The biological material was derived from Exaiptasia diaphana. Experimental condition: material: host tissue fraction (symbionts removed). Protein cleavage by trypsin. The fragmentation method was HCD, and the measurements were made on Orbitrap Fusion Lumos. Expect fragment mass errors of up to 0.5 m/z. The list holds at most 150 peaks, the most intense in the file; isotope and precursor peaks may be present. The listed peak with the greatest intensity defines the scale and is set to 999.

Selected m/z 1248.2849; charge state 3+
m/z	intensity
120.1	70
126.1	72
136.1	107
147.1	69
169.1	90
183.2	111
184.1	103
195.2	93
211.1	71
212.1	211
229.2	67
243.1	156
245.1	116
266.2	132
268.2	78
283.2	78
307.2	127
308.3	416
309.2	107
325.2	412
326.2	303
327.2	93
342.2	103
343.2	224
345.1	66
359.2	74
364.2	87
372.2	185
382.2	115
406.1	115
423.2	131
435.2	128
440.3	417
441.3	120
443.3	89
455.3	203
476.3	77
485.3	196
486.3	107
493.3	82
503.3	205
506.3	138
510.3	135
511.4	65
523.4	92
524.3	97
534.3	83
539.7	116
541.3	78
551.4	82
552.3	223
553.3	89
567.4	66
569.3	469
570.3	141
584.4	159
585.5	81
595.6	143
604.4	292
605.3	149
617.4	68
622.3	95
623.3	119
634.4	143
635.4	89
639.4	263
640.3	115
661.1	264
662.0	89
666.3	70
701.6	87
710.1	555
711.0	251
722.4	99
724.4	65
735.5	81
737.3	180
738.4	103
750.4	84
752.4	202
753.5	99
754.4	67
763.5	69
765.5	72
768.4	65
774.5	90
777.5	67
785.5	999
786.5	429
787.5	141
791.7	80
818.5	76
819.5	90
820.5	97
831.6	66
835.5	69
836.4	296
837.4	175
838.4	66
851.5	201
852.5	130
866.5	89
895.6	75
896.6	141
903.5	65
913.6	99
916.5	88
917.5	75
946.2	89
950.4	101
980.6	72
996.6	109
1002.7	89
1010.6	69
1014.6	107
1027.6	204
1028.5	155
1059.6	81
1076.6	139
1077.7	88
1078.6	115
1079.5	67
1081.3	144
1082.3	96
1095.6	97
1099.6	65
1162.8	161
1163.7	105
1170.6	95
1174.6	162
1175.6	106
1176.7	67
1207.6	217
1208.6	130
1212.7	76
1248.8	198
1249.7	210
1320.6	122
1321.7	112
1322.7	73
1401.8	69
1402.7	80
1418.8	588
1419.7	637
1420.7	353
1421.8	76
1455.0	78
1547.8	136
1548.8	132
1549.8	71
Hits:
* NPIDEPAVNQELVYGVDASAIEPFFNQPGKC(cam)PVK, 0.98
Mods: carbamidomethylation on C31
Formula: C168H256N42O53S
Theoretical neutral mass: 3741.8349 Da
Precursor error: -0.5 ppm
Explained intensity: 51%
Backbone bonds with an ion: 23 of 33
From protein: Calponin-homology (CH) domain-containing protein (A0A913WYH0)
Fragment matches: 785.5 y7 | 1419.7 b13 | 1418.8 y12 | 710.1 y12++ | 569.3 b5 | 786.5 y7 M+1 | 440.3 b4 | 308.3 b3-NH3 | 325.2 b3 | 1420.7 b13 M+1 | 836.4 b8 | 343.2 y3 | 552.3 b5-NH3 | 1207.6 b11 | 212.1 b2 | 503.3 y4 | 1027.6 y9 | 485.3 y4-H2O | 737.3 b7 | 837.4 b8 M+1 | 1174.6 y10 | 1162.8 y21++ | 1028.5 y9 M+1 | 1081.3 y20++ | 570.3 b5 M+1 | 1547.8 y13 | 1548.8 y13 M+1 | 423.2 b4-NH3 | 1208.6 b11 M+1 | 307.2 b3-H2O | 1320.6 b12 | 441.3 b4 M+1 | 1078.6 b10 | 1321.7 y11 | 136.1 imm Y | 1175.6 y10 M+1 | 738.4 b7 M+1 | 950.4 b9 | 913.6 y8 | 195.2 b2-NH3 | 774.5 y13++ | 553.3 b5-NH3 M+1 | 1402.7 b13-NH3 | 541.3 a5 | 818.5 b8-H2O | 895.6 y8-H2O | 1322.7 y11 M+1 | 120.1 imm F | 666.3 b6 | 1010.6 y9-NH3 | 147.1 y1 | 1079.5 b10 M+1 | 229.2 y2-NH3 | 768.4 y7-NH3